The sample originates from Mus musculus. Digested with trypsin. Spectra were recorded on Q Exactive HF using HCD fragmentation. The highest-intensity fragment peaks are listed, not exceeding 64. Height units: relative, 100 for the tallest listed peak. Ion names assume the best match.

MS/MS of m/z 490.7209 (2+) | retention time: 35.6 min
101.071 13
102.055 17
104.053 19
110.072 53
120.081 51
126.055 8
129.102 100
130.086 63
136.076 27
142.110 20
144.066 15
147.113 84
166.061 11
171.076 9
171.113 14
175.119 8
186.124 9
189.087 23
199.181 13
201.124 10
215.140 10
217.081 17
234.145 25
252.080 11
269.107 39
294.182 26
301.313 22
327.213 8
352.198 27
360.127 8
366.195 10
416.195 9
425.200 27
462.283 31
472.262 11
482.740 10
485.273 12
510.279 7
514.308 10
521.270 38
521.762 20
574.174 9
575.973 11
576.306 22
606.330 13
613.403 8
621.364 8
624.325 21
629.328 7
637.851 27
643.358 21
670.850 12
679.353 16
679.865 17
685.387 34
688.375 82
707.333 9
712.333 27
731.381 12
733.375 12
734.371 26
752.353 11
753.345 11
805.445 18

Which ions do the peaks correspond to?
147.113 y(1), 294.182 y(2), 510.279 y(4), 712.333 y(6), 425.200 y(7)^2+, 269.107 b(2), 574.174 b(5), 129.102 y(1)-H2O, 130.086 y(1)-NH3, 416.195 y(7)-H2O^2+, 104.053 immonium M, 110.072 immonium H, 120.081 immonium F

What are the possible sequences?
1. MHSDCIFK, confident

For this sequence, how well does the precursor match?
Expected m/z 490.7201; deviation +1.7 ppm.

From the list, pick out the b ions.
b2 and b5.

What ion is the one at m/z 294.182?
At m/z 294.182: y(2), corresponding to the last 2 residues (FK), charge 1+.

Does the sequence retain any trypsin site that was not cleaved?
None were missed.